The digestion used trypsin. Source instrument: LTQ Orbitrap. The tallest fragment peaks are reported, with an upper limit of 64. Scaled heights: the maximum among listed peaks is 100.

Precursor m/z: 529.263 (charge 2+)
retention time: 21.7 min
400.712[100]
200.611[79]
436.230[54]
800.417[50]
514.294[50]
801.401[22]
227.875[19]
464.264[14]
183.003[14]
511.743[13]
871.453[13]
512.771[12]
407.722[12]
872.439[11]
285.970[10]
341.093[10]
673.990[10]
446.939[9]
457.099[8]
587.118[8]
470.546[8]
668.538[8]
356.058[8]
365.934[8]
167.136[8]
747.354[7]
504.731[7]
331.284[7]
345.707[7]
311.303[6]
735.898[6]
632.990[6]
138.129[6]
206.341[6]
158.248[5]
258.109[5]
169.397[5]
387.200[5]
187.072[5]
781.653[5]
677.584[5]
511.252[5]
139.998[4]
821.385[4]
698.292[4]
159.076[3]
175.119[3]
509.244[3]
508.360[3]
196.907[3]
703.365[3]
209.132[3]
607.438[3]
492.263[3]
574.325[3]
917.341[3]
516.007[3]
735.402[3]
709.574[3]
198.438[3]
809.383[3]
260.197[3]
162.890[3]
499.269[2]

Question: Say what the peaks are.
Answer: 260.197: y2 | 574.325: y5 | 703.365: y6 | 800.417: y7 | 400.712: y7^2 | 871.453: y8 | 436.230: y8^2 | 187.072: b2 | 258.109: b3 | 159.076: a2

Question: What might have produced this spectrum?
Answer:
- GQ(deam)APQ(deam)AENLK: 90%

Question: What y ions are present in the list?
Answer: y2, y5, y6, y7 and y8.

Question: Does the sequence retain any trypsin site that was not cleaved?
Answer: The peptide contains none.